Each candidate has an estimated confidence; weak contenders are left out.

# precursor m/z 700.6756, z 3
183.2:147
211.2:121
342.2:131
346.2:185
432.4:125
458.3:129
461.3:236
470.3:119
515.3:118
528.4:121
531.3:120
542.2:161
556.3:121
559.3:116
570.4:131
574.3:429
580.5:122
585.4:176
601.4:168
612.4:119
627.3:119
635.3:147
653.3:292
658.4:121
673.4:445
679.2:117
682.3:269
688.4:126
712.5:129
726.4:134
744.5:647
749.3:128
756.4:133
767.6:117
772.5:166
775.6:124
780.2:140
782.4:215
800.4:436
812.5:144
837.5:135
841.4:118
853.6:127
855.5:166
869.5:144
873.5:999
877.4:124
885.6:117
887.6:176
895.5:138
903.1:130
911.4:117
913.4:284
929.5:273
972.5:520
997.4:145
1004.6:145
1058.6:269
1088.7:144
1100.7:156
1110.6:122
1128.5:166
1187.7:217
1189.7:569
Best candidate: TSD(+57.02)YEFLSQVEAVIDAGAK
Match probability: 35%
Not ruled out: TSDYE(+57.02)FLSQVEAVIDAGAK 30%
Peak annotations under the best match: 873.5 y9, 744.5 y8, 972.5 y10, 673.4 y7, 800.4 b6, 574.3 y6, 653.3 b5, 913.4 b7, 461.3 y5, 1187.7 y12, 346.2 y4, 855.5 y9-18, 1128.5 b9, 1100.7 y11, 635.3 b5-18, 726.4 y8-18

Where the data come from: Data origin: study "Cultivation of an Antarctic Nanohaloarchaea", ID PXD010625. Sample details: run type: fraction series; organism: Candidatus Nanohaloarchaeum antarcticus with Halorubrum lacusprofundi (enrichment co-culture); material: cells (whole cell protein extract); extract: SDS-PAGE gel slice, in-gel trypsin digest; fraction: gel slice below 52 kDa. The protein sample was treated with trypsin for digestion. Instrument: Orbitrap Fusion Lumos. Fragment tolerance: 0.5 m/z.